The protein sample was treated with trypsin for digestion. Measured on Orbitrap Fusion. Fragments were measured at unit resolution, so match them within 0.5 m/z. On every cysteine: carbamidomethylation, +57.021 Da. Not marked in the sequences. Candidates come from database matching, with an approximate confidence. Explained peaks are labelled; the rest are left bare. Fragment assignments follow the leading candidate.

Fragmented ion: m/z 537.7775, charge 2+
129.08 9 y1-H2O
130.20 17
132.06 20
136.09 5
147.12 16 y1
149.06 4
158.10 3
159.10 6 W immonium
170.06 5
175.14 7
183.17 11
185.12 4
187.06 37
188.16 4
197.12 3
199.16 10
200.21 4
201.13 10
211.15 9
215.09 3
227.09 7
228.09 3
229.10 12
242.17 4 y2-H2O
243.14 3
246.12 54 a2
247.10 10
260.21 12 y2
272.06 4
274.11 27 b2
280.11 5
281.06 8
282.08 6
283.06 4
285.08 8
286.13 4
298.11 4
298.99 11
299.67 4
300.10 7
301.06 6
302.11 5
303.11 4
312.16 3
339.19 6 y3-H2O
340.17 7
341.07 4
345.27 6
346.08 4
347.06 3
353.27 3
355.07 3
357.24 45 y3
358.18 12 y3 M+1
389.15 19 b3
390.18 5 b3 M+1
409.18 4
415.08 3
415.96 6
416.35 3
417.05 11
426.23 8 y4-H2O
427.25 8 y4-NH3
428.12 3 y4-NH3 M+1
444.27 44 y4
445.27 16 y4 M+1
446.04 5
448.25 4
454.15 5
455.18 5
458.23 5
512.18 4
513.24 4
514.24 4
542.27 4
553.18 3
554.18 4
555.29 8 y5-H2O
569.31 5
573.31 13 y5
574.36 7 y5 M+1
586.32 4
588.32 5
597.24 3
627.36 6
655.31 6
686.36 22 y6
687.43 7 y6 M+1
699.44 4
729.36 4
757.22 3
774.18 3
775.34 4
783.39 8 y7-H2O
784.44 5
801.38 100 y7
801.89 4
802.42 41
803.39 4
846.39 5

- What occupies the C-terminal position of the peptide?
  Residue: lysine (K).

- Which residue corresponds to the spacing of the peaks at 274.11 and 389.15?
  For a gap of 115.04, the match is aspartate (D), with residue mass 115.03.

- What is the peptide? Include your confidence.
  * SWDLESPLK | 99%

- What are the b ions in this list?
  b2 and b3.

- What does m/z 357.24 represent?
  m/z 357.24, ion y3, the last 3 residues (PLK), charge 1+.

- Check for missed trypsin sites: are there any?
  None present.

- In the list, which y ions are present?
  y1, y2, y3, y4, y5, y6 and y7.